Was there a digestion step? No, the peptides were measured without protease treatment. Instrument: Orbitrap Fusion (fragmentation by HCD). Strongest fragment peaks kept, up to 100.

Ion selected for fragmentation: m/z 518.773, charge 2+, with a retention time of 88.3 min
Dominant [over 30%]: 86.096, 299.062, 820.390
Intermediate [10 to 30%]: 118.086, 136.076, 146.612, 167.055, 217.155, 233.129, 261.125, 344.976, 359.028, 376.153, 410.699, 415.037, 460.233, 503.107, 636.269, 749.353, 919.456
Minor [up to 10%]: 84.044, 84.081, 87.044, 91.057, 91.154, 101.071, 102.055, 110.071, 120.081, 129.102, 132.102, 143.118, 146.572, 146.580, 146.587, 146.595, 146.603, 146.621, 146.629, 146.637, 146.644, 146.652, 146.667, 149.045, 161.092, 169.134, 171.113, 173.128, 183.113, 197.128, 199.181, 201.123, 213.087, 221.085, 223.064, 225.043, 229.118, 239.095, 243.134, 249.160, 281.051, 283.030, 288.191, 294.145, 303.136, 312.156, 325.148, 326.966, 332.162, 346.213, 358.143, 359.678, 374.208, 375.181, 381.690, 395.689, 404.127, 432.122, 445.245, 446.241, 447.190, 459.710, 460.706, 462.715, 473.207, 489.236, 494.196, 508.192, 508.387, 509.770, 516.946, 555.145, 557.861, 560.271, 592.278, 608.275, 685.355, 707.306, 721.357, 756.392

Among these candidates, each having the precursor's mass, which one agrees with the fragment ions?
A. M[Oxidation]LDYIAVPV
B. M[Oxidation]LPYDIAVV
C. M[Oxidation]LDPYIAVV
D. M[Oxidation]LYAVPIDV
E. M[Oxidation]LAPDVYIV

Chosen: C (M[Oxidation]LDPYIAVV). Matches among the b and y ions: 4 for A, 8 for B, 10 for C, 3 for D and 4 for E.

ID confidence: secure
Matched peaks: 118.086 y1 | 217.155 y2 | 288.191 y3 | 261.125 b2 | 376.153 b3 | 473.207 b4 | 636.269 b5 | 749.353 b6 | 820.390 b7 | 919.456 b8 | 197.128 b2-CH4SO | 312.156 b3-CH4SO | 358.143 b3-H2O | 685.355 b6-CH4SO | 756.392 b7-CH4SO | 233.129 a2 | 608.275 a5 | 721.357 a6 | 509.770 parent-H2O++ | 374.208 internal PYI | 445.245 internal PYIA | 489.236 internal LDPY | 86.096 immonium L/I | 136.076 immonium Y